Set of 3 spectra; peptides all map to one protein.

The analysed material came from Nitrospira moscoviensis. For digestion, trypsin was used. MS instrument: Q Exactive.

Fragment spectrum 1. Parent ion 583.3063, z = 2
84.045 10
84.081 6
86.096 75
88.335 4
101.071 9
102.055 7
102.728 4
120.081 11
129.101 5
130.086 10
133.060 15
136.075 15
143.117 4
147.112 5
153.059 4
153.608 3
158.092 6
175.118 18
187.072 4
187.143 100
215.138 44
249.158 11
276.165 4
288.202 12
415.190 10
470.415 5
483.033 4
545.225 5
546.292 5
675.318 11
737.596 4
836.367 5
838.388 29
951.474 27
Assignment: TLLYEEELR
Match confidence: very high
Alternatives: n/a
Marked peaks:
187.14 a2+
86.10 Imm-L/I
215.14 b2+
838.39 y6+
951.47 y7+
175.12 y1+
136.08 Imm-Y
288.20 y2+
84.05 Imm-E-H2O
102.06 Imm-E
158.09 y1-NH3+

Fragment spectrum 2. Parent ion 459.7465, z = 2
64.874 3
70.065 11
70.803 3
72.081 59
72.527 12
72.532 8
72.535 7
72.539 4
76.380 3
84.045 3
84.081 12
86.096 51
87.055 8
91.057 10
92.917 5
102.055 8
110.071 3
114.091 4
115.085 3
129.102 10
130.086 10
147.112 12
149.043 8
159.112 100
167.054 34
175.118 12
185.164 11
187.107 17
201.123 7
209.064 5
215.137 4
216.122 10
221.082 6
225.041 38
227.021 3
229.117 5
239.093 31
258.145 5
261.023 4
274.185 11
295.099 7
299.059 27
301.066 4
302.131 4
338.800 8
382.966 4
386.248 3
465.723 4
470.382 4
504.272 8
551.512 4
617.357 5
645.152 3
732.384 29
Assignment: SVDLTEVR
Match confidence: very high
Alternatives: n/a
Marked peaks:
159.11 a2+
72.08 Imm-V
86.10 Imm-L/I
732.38 y6+
187.11 b2+
175.12 y1+
274.19 y2+
102.06 Imm-E
504.27 y4+
201.12 DL-CO internal
617.36 y5+
229.12 DL internal
215.14 LT internal
302.13 b3+
84.05 Imm-E-H2O

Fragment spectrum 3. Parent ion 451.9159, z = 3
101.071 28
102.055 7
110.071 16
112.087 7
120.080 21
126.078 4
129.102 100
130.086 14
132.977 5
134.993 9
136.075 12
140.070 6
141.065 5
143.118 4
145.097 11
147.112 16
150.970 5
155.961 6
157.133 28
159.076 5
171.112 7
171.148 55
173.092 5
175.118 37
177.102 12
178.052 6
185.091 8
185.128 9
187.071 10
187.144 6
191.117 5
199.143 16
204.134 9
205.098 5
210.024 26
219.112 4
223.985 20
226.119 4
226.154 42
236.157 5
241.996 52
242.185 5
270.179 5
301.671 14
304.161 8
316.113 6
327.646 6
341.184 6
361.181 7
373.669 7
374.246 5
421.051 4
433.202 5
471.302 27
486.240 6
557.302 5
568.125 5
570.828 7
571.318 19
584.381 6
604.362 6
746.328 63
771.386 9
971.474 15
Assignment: VVALPKPTDEER
Match confidence: very high
Alternatives: n/a
Marked peaks:
746.33 y6+
171.15 a2+
175.12 y1+
199.14 b2+
971.47 y8+
304.16 y2+
112.09 Imm-R-NH3
102.06 Imm-E
373.67 y6++
486.24 y8++
270.18 b3+
433.20 y3+
242.19 a3+

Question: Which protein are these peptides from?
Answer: ADP/GDP-polyphosphate phosphotransferase (NITMOv2_3951, A0A0K2GHC4).

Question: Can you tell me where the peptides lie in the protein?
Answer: SVDLTEVR (80-87), TLLYEEELR (89-97), VVALPKPTDEER (147-158).

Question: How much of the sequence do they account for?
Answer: 9% (29 of 337 residues).